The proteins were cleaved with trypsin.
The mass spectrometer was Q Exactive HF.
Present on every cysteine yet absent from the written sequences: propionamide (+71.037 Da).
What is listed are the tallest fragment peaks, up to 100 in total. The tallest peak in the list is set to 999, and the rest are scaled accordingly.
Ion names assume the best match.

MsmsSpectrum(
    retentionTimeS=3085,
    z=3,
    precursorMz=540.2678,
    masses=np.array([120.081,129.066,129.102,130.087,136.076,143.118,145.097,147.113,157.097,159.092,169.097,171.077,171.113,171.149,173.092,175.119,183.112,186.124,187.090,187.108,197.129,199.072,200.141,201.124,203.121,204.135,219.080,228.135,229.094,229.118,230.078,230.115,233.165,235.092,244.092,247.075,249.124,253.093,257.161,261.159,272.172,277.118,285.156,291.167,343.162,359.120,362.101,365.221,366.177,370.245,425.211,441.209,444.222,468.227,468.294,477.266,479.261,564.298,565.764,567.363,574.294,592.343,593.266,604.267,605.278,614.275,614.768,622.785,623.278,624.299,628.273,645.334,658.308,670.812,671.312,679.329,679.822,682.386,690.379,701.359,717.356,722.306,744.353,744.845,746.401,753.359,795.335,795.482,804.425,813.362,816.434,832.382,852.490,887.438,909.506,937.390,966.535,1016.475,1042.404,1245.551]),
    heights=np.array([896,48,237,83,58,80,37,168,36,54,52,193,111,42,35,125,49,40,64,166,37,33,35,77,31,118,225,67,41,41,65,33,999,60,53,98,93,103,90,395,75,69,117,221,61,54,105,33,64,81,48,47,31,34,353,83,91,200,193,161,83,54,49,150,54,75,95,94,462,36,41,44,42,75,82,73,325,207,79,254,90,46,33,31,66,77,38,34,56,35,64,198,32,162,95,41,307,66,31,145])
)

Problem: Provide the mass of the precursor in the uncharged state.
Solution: By the relation M = (m/z − 1.00728) × 3, M is 1617.782 Da.

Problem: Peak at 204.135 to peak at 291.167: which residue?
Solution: The gap is 87.032, which matches serine (S), residue mass 87.032.

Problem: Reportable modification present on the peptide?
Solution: Yes. Reportable: deamidation on N4.

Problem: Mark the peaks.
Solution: 120.081 Imm-F; 129.102 y1-H2O; 130.087 y1-NH3; 147.113 y1; 159.092 Imm-W; 186.124 y2-H2O; 187.108 y2-NH3; 201.124 IN(deam)-CO internal; 204.135 y2; 229.118 IN(deam) internal; 230.078 N(deam)N internal; 233.165 a2; 244.092 NE internal; 261.159 b2; 291.167 y3; 343.162 IN(deam)N internal; 359.120 N(deam)NE internal; 444.222 y8^2; 477.266 y5; 564.298 y6; 565.764 y10^2; 614.275 y11-H2O^2; 614.768 y11-NH3^2; 623.278 y11^2; 670.812 y12-H2O^2; 671.312 y12-NH3^2; 679.822 y12^2; 701.359 y7; 744.353 y13-H2O^2; 744.845 y13-NH3^2; 753.359 y13^2; 887.438 y8; 1016.475 y9; 1245.551 y11

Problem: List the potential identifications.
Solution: IFIN(deam)NEWHSSVSGK (0.95)

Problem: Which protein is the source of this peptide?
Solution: Aldehyde dehydrogenase 1A1 (ALDH1A1, P48644), residues 23 to 36.

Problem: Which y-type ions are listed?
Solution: y1, y2, y3, y5, y6, y7, y8, y9, y10, y11, y12 and y13.

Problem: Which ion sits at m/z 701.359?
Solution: m/z 701.359 represents y7, namely the last 7 residues (HSSVSGK), charge 1+.

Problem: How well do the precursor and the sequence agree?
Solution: The calculated m/z equals 540.2669; accordingly, the error equals +1.8 ppm.